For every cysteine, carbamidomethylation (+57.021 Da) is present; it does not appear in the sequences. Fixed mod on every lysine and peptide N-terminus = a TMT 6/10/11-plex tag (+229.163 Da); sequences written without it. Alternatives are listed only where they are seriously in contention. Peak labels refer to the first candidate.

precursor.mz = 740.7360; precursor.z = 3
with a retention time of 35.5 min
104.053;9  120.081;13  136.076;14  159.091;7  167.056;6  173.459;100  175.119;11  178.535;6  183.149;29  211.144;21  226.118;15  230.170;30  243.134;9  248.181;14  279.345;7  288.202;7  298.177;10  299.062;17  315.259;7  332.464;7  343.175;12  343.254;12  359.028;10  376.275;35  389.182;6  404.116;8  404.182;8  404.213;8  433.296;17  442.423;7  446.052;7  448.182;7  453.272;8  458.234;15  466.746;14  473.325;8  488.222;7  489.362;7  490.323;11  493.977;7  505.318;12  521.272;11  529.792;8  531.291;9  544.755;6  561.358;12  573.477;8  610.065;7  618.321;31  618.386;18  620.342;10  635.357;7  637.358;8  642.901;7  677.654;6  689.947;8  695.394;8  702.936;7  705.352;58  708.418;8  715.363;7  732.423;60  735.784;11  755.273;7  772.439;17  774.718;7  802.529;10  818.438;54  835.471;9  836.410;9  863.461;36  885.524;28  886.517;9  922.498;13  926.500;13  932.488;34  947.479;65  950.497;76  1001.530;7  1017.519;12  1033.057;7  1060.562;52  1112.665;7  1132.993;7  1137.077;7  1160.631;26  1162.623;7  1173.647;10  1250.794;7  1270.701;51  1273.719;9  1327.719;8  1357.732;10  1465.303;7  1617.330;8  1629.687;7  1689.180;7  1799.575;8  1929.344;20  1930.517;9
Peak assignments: imm. M (104.053), imm. F (120.081), y1+ (175.119), internal PL-CO (183.149), internal PL (211.144), tag ion (230.170), internal LE (243.134), y2+ (288.202), internal SPL (298.177), a1+ (315.259), b1+ (343.254), internal PLLE (453.272), b2+ (490.323), y4+ (531.291), y5+ (618.321), b3+ (618.386), y6+ (705.352), b4+ (732.423), y7+ (818.438), a5+ (835.471), b5+ (863.461), a6+ (922.498), b6-H2O+ (932.488), y8+ (947.479), b6+ (950.497), y9+ (1060.562), b8+ (1160.631), y10+ (1173.647), y11+ (1270.701), b9+ (1273.719), y12+ (1357.732)
Candidate sequences:
- IFQNMSPLLELSSENLR	confident
Modified residues: only the fixed ones | Formula: C95[13C]4H163N24[15N]O30S | Theoretical neutral mass: 2219.1823 Da | Mass error: +1.7 ppm | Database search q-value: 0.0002 | Protein match: Importin-11 (IPO11, Q9UI26) | Residues: 688-704 | Order not fixed by the main ion series: E14-N15

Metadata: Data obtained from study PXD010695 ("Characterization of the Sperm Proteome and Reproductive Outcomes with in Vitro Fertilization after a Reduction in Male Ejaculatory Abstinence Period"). Organism: Homo sapiens. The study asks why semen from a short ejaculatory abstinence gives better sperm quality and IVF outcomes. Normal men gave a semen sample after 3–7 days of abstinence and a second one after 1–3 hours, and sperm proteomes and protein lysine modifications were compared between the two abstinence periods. Sample details: material: sperm from semen; clinical group: normal. Peptides were generated by digestion with trypsin. MS/MS on Orbitrap Fusion, fragmentation by HCD.